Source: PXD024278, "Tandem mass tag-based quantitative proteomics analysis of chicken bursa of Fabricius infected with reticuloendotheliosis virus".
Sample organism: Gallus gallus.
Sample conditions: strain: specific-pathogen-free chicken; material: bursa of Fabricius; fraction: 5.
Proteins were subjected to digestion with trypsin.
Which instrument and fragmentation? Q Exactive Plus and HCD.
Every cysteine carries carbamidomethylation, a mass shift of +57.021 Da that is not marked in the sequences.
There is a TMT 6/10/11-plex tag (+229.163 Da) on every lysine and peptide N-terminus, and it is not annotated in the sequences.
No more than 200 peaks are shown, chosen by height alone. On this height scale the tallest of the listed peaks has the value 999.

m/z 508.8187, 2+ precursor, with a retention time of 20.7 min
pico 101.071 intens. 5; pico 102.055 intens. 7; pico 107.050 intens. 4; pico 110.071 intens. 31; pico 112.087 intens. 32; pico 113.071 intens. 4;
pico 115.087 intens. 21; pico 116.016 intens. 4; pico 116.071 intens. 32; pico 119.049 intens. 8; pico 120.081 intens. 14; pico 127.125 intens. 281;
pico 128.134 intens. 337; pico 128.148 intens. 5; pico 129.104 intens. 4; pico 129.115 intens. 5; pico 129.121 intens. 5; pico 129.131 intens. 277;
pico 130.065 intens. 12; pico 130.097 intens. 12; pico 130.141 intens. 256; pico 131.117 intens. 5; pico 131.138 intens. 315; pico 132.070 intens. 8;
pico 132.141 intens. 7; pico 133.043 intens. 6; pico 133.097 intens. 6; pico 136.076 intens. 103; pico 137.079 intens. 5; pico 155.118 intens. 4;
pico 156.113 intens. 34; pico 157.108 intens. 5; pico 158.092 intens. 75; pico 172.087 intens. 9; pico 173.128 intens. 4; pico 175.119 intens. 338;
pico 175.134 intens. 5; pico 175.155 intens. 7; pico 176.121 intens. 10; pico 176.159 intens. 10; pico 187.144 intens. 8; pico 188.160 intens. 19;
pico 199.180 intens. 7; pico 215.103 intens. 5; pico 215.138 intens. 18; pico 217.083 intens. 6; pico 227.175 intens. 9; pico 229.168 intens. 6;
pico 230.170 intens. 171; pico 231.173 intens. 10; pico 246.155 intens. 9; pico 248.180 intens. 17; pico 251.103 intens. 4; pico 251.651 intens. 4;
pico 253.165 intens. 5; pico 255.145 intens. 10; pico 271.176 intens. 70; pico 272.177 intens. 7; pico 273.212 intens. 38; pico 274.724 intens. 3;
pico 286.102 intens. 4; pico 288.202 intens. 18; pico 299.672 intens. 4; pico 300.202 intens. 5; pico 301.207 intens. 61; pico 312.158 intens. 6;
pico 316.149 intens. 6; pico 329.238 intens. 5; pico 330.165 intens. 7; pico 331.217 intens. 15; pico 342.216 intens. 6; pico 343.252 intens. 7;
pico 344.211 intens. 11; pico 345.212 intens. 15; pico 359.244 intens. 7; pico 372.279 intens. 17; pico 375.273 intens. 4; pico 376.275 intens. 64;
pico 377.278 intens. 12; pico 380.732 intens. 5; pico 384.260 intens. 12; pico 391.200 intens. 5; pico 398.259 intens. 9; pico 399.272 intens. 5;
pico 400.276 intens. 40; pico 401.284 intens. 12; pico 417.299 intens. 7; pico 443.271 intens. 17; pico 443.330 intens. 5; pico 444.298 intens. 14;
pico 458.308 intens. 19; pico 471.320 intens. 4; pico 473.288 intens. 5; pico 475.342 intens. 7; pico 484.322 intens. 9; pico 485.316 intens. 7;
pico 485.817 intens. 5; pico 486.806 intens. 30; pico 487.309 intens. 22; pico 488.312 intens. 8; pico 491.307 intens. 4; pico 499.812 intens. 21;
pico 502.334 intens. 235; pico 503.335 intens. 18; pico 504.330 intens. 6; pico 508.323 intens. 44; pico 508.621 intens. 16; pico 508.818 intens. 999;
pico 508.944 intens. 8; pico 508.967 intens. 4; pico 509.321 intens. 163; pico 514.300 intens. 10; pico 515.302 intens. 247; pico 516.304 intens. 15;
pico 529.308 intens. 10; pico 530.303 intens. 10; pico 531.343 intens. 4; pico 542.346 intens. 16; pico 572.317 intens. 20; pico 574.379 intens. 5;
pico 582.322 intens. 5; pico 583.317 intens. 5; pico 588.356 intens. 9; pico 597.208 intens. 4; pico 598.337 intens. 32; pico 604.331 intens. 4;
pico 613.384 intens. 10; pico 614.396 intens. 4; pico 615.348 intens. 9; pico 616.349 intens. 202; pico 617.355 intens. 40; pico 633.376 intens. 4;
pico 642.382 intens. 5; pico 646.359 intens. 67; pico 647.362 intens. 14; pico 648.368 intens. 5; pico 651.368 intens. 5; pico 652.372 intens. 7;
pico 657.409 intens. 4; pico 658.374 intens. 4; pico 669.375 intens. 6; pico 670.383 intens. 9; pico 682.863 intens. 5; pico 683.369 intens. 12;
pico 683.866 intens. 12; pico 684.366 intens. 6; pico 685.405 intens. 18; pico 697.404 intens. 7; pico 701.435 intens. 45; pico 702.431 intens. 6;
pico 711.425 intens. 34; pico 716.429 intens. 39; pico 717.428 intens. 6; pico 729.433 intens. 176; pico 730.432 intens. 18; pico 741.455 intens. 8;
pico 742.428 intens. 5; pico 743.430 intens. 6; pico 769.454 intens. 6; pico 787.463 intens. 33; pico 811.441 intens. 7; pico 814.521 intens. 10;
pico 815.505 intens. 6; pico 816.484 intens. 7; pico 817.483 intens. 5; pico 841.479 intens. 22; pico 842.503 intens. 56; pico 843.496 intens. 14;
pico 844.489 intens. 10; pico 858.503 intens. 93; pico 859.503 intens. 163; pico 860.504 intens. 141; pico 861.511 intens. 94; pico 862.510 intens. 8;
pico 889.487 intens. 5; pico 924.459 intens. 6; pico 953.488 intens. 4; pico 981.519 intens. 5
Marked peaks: 175.119 = y1, 288.202 = y2, 401.284 = y3, 502.334 = y4, 716.429 = y6, 301.207 = b1, 400.276 = b2, 515.302 = b3, 616.349 = b4, 729.433 = b5, 157.108 = y1-H2O, 158.092 = y1-NH3, 271.176 = y2-NH3, 384.260 = y3-NH3, 484.322 = y4-H2O, 598.337 = b4-H2O, 711.425 = b5-H2O, 273.212 = a1, 372.279 = a2, 588.356 = a4, 701.435 = a5, 499.812 = parent-H2O++, 508.818 = parent++, 187.144 = int(TL-CO), 199.180 = int(LL-CO), 215.103 = int(VD), 215.138 = int(TL), 217.083 = int(DT), 227.175 = int(LL), 312.158 = int(DTL-H2O), 316.149 = int(VDT), 330.165 = int(DTL), 112.087 = imm R-NH3, 129.115 = imm R, 230.170 = intact tag, 127.125 = reporter ion, 128.134 = reporter ion, 129.131 = reporter ion, 130.141 = reporter ion, 131.138 = reporter ion, 132.141 = reporter ion isotope, 176.121 = y1 isotope, 231.173 = intact tag isotope, 272.177 = y2-NH3 isotope, 503.335 = y4 isotope, 509.321 = parent++ isotope, 516.304 = b3 isotope, 617.355 = b4 isotope, 717.428 = y6 isotope, 730.432 = b5 isotope
ID: AVDTLLR (prob. 99%)
Calculated mass: 1015.6229 Da; Mass error: -0.0 ppm; Share of listed intensity explained: 72%; Bonds covered: 6 of 6; Protein match: Protein AATF (AATF, Q5ZIM6); Location: 278-284; Neutral mass: 1015.623 Da; Order taken from the database: none